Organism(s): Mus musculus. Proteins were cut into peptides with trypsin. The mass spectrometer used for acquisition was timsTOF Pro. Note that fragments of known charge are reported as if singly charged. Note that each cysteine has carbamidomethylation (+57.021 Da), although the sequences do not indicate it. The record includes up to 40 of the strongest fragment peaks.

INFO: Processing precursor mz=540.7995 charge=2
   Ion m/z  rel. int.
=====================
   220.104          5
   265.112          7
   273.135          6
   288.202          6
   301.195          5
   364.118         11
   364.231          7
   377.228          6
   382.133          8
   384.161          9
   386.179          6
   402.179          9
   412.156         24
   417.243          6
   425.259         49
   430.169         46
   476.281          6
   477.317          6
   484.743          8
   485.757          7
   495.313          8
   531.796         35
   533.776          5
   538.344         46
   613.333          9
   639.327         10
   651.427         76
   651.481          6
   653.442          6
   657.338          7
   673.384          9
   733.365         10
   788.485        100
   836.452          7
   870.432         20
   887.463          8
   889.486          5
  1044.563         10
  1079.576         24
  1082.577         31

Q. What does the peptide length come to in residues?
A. Number of residues: 8.

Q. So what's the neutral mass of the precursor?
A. 1079.584 Da = 2 × (m/z − 1.00728).

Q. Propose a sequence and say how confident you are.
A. EYHLLHLR, near certain

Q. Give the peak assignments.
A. 788.485 = y6; 651.427 = y5; 425.259 = y3; 430.169 = b3; 538.344 = y4; 531.796 = precursor-H2O(2+); 412.156 = b3-H2O; 402.179 = a3; 364.231 = int. HLL; 476.281 = y7(2+); 477.317 = int. LLHL; 288.202 = y2

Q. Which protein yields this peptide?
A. Immunoglobulin-binding protein 1 (Igbp1, Q61249), residues 192 to 199.

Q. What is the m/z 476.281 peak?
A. It is y7(2+) at m/z 476.281: the last 7 residues (YHLLHLR), charge 2+.

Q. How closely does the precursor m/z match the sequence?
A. Calc. m/z 540.8011, error -2.9 ppm.

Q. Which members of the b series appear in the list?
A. b3.